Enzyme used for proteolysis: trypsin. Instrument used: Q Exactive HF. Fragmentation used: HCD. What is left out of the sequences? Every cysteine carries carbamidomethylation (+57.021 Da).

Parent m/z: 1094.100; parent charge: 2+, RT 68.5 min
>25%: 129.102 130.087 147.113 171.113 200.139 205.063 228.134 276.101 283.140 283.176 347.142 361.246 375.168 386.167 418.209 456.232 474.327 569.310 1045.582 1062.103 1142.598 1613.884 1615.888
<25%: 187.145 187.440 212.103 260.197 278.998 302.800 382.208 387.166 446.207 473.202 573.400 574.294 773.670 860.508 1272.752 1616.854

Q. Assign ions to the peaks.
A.
147.113	y1 +K
260.197	y2 +I
361.246	y3 +T
474.327	y4 +I
573.400	y5 +V
1045.582	y10
1613.884	y15
171.113	b2 +VA
228.134	b3 +G
375.168	b4 +M(+15.99)
446.207	b5 +A
574.294	b6 +K
1142.598	b11
129.102	y1-H2O
130.087	y1-NH3
382.208	b5-CH4SO
200.139	a3
418.209	a5
1062.103	precursor-CH4SO++
205.063	internal GM(+15.99)
212.103	internal PN
276.101	internal AGM(+15.99)
386.167	internal VNGD
569.310	internal PNMII

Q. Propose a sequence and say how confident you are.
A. VAGM(+15.99)AKPNMIISVNGDVITIK, probability 99%

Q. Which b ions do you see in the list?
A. b2, b3, b4, b5, b6 and b11.